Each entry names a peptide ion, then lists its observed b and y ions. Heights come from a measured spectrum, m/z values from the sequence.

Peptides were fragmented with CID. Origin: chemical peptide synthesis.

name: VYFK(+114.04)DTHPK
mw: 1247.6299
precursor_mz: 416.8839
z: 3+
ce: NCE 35
mz_values: [241.640, 244.166, 263.139, 326.676, 384.190, 482.272, 493.756, 503.243, 575.288, 597.299, 767.372]
intensity_values: [600, 700, 1400, 200, 300, 400, 10000, 300, 3301, 300, 200]
ann: ["y4(2+)", "y2", "b2", "b4(2+)", "b5(2+)", "y4", "y7(2+)", "b7(2+)", "y8(2+)", "y5", "b5"]

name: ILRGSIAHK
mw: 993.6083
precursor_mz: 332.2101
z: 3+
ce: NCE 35
mz_values: [147.113, 178.108, 227.175, 234.650, 264.169, 284.172, 306.677, 320.711, 355.209, 356.229, 384.727, 424.759, 440.298, 441.269, 468.293, 527.330, 640.414, 711.451]
intensity_values: [702, 175, 702, 526, 351, 351, 3508, 2983, 2106, 351, 2808, 1053, 351, 10000, 702, 1053, 175, 175]
ann: ["y1", "y3(2+)", "b2", "y4(2+)", "b5(2+)", "y2", "y6(2+)", "b6(2+)", "y3", "b7(2+)", "y7(2+)", "b8(2+)", "b4", "y8(2+)", "y4", "b5", "b6", "b7"]

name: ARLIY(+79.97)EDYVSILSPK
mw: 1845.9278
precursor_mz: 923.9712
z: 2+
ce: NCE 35
mz_values: [331.198, 341.230, 444.282, 453.768, 454.314, 471.210, 552.742, 557.366, 602.276, 644.398, 645.792, 697.343, 702.334, 743.466, 758.876, 802.392, 810.402, 826.386, 850.918, 888.453, 906.529, 941.413, 1021.556, 1104.476, 1150.599, 1203.545, 1290.577, 1393.629, 1403.661, 1506.713, 1516.745, 1603.777, 1619.797, 1700.829]
intensity_values: [1801, 1000, 1200, 200, 700, 500, 400, 700, 400, 3301, 900, 800, 300, 700, 300, 800, 700, 1500, 1000, 2500, 10000, 6201, 1300, 2200, 1000, 5098, 800, 1200, 1100, 1801, 6001, 2000, 2100, 300]
ann: ["y3", "b3", "y4", "y8(2+)", "b4", "b7(2+)", "b8(2+)", "y5", "b9(2+)", "y6", "b10(2+)", "b5", "b11(2+)", "y7", "b12(2+)", "b13(2+)", "y13(2+)", "b6", "b14(2+)", "y14(2+)", "y8", "b7", "y9", "b8", "y10", "b9", "b10", "y11", "b11", "y12", "b12", "b13", "y13", "b14"]

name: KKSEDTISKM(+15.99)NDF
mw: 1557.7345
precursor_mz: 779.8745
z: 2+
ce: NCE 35
mz_values: [257.197, 473.272, 542.192, 582.800, 588.299, 608.264, 639.822, 670.286, 689.346, 697.335, 715.827, 757.319, 802.430, 870.403, 889.463, 971.450, 1017.557, 1086.477, 1164.593, 1215.520, 1302.552, 1430.647]
intensity_values: [200, 200, 800, 100, 1899, 300, 700, 700, 600, 10000, 2000, 2000, 1899, 400, 900, 1801, 1500, 400, 100, 200, 1100, 100]
ann: ["b2", "b4", "y4", "b10(2+)", "b5", "y10(2+)", "b11(2+)", "y5", "b6", "b12(2+)", "y12(2+)", "y6", "b7", "y7", "b8", "y8", "b9", "y9", "b10", "y10", "y11", "y12"]

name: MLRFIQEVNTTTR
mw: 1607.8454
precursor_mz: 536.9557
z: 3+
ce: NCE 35
mz_values: [175.119, 245.132, 276.167, 296.656, 331.196, 346.190, 377.214, 395.226, 401.233, 459.747, 474.741, 478.262, 509.281, 531.283, 548.301, 566.303, 592.305, 604.817, 616.826, 661.385, 667.350, 682.868, 691.373, 739.410, 789.444, 820.416, 918.487, 1017.555]
intensity_values: [100, 300, 500, 300, 200, 500, 1500, 1500, 400, 3601, 400, 2300, 7500, 500, 200, 1801, 10000, 100, 1000, 1100, 300, 1200, 1400, 700, 900, 1500, 2000, 500]
ann: ["y1", "b2", "y2", "y5(2+)", "b5(2+)", "y6(2+)", "y3", "b6(2+)", "b3", "b7(2+)", "y8(2+)", "y4", "b8(2+)", "y9(2+)", "b4", "b9(2+)", "y5", "y10(2+)", "b10(2+)", "b5", "b11(2+)", "y11(2+)", "y6", "y12(2+)", "b6", "y7", "b7", "b8"]

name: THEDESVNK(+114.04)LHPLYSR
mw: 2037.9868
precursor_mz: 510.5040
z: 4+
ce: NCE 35
mz_values: [239.114, 262.151, 318.179, 350.133, 368.156, 376.549, 385.507, 386.709, 399.667, 414.563, 425.214, 443.251, 447.586, 456.688, 468.888, 476.597, 483.183, 519.611, 538.298, 538.934, 557.953, 564.320, 577.757, 593.288, 600.967, 612.226, 621.341, 622.299, 634.299, 635.351, 646.654, 670.875, 699.258, 702.829, 714.391, 772.410, 798.326, 885.494, 912.369]
intensity_values: [700, 100, 2900, 600, 400, 900, 200, 400, 200, 2600, 1400, 2300, 1600, 200, 400, 1899, 1400, 500, 400, 300, 300, 1600, 900, 200, 1400, 1000, 10000, 7100, 100, 2700, 200, 800, 2400, 2600, 400, 400, 500, 200, 100]
ann: ["b2", "y2", "y5(2+)", "b6(2+)", "b3", "y8(3+)", "b9(3+)", "y6(2+)", "b7(2+)", "y9(3+)", "y3", "y7(2+)", "y10(3+)", "b8(2+)", "b11(3+)", "y11(3+)", "b4", "y12(3+)", "y4", "b13(3+)", "y13(3+)", "y8(2+)", "b9(2+)", "b14(3+)", "y14(3+)", "b5", "y9(2+)", "b15(3+)", "b10(2+)", "y5", "y15(3+)", "y10(2+)", "b6", "b11(2+)", "y11(2+)", "y6", "b7", "y7", "b8"]

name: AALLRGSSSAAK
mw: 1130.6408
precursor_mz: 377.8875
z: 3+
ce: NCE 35
mz_values: [143.081, 256.166, 335.206, 369.250, 422.238, 438.749, 493.275, 495.291, 530.809]
intensity_values: [500, 100, 200, 300, 600, 1300, 100, 10000, 1000]
ann: ["b2", "b3", "b7(2+)", "b4", "b9(2+)", "y9(2+)", "b11(2+)", "y10(2+)", "y11(2+)"]

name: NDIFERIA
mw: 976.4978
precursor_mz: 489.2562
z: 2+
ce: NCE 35
mz_values: [203.139, 230.077, 343.161, 359.240, 374.721, 388.190, 432.235, 444.732, 619.272, 635.351, 748.435, 775.373, 888.457]
intensity_values: [400, 2200, 7700, 1500, 300, 700, 300, 3899, 400, 10000, 2900, 1400, 200]
ann: ["y2", "b2", "b3", "y3", "y6(2+)", "b6(2+)", "y7(2+)", "b7(2+)", "b5", "y5", "y6", "b6", "b7"]

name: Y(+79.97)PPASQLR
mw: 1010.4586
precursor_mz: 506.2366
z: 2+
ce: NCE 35
mz_values: [175.119, 288.203, 336.195, 341.090, 384.722, 416.262, 438.142, 503.294, 574.331, 596.212, 671.383, 724.270, 837.354]
intensity_values: [300, 500, 4099, 2400, 3799, 400, 300, 200, 1100, 100, 10000, 300, 500]
ann: ["y1", "y2", "y6(2+)", "b2", "y7(2+)", "y3", "b3", "y4", "y5", "b5", "y6", "b6", "b7"]

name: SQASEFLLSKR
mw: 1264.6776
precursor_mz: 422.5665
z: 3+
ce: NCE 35
mz_values: [216.098, 287.135, 390.246, 446.766, 490.282, 503.210, 525.801, 589.830]
intensity_values: [1500, 300, 200, 200, 1100, 200, 10000, 200]
ann: ["b2", "b3", "y3", "y7(2+)", "y8(2+)", "b5", "y9(2+)", "y10(2+)"]

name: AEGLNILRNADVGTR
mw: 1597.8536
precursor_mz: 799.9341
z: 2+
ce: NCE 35
mz_values: [333.188, 432.257, 547.283, 618.321, 699.894, 732.363, 867.505, 981.548, 1052.585, 1167.612, 1266.680, 1323.702, 1424.749]
intensity_values: [100, 7300, 200, 200, 5000, 600, 300, 100, 200, 10000, 400, 100, 200]
ann: ["y3", "y4", "y5", "y6", "y13(2+)", "y7", "b8", "b9", "b10", "b11", "b12", "b13", "b14"]